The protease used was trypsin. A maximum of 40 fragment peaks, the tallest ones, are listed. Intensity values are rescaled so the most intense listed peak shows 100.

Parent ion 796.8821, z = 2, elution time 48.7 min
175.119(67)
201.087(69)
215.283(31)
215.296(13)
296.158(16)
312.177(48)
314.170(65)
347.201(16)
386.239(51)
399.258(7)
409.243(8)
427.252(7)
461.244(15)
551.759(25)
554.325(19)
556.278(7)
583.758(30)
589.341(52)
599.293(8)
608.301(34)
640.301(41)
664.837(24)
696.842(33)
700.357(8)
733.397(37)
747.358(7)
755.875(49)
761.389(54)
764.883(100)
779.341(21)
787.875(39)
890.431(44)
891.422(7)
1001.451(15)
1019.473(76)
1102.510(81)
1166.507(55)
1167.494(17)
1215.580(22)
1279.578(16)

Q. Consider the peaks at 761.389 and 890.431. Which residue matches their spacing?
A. Gap: 129.042 | Match: glutamate (E) | Residue mass: 129.043

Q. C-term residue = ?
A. Arginine (R).

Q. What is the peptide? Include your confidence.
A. EALLM(+15.99)EEGDKNATR
Probability: 99%

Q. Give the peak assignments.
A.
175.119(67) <y1>
201.087(69) <b2>
215.283(31) <n/a>
215.296(13) <n/a>
296.158(16) <b3-18>
312.177(48) <n/a>
314.170(65) <b3>
347.201(16) <y3>
386.239(51) <n/a>
399.258(7) <a4>
409.243(8) <b4-18>
427.252(7) <b4>
461.244(15) <y4>
551.759(25) <y10-64(2+)>
554.325(19) <n/a>
556.278(7) <b5-18>
583.758(30) <y10(2+)>
589.341(52) <y5>
599.293(8) <n/a>
608.301(34) <y11-64(2+)>
640.301(41) <y11(2+)>
664.837(24) <y12-64(2+)>
696.842(33) <y12(2+)>
700.357(8) <n/a>
733.397(37) <n/a>
747.358(7) <n/a>
755.875(49) <n/a>
761.389(54) <y7>
764.883(100) <precursor-64(2+)>
779.341(21) <n/a>
787.875(39) <precursor-18(2+)>
890.431(44) <y8>
891.422(7) <n/a>
1001.451(15) <n/a>
1019.473(76) <y9>
1102.510(81) <y10-64>
1166.507(55) <y10>
1167.494(17) <n/a>
1215.580(22) <n/a>
1279.578(16) <n/a>

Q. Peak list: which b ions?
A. b2, b3 and b4.

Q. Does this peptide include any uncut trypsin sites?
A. Missed cleavage count: 1; located after K10.

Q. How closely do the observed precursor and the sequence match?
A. Compared with the calculated m/z (796.8829), the error amounts to -1.0 ppm.

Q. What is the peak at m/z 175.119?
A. That peak, m/z 175.119, is y1: the last residue (R), charge 1+.